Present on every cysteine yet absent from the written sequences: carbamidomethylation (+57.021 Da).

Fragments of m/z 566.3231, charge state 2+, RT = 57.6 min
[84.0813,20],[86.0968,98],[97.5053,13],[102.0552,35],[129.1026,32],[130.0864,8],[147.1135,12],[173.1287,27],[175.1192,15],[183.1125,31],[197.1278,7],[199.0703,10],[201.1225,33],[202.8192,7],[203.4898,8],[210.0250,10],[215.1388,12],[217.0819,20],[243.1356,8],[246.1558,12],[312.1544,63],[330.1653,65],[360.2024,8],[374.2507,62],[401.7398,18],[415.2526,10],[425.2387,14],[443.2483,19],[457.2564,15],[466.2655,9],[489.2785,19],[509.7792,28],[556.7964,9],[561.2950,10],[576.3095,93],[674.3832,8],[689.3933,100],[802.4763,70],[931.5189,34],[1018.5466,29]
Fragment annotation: immonium K-NH3 = 84.0813, immonium L/I = 86.0968, immonium E = 102.0552, y1-H2O = 129.1026, y1-NH3 = 130.0864, y1 = 147.1135, a2 = 173.1287, b2-H2O = 183.1125, internal SE-H2O = 199.0703, b2 = 201.1225, internal EL-CO = 215.1388, internal SE = 217.0819, internal EL = 243.1356, b3-H2O = 312.1544, b3 = 330.1653, y3 = 374.2507, y7++ = 401.7398, a4 = 415.2526, b4-H2O = 425.2387, b4 = 443.2483, y8-H2O++ = 457.2564, y8++ = 466.2655, y4 = 489.2785, y9++ = 509.7792, y5 = 576.3095, y6 = 689.3933, y7 = 802.4763, y8 = 931.5189, y9 = 1018.5466
Peptide call: LSELLSDARK
Assignment confidence: almost certain
Runners-up: none in contention
Modified residues: none
Molecular formula: C48H86N14O17
Calculated monoisotopic mass: 1130.6295 Da
Error: +1.9 ppm
Share of listed intensity explained: 90%
Backbone bonds with an ion: 8 of 9
Precursor neutral mass: 1130.632 Da
Order not fixed by the main ion series: A8-R9

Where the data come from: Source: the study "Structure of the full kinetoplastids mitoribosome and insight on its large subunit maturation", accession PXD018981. Organisms in this study: Leishmania tarentolae and Trypanosoma cruzi cruzi. The peptides result from digestion with trypsin. The mass spectrometer used for acquisition was Q Exactive.